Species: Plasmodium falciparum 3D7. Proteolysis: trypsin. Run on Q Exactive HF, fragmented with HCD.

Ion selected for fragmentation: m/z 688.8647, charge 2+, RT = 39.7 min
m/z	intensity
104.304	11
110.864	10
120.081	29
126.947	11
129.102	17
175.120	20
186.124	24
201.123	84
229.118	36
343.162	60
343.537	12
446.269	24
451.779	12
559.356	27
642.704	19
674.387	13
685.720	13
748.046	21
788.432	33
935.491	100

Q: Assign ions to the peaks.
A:
175.120: y1
446.269: y4
559.356: y5
674.387: y6
788.432: y7
935.491: y8
229.118: b2
343.162: b3
201.123: a2
120.081: imm F

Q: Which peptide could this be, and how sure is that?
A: DLNVFNDILSAR [99%]

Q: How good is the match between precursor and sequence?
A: +3.8 ppm, based on a calculated m/z of 688.8621.

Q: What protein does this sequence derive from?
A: non-specific serine/threonine protein kinase (PF3D7_1016400, Q8IJN3), residues 353 to 364.

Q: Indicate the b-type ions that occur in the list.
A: b2 and b3.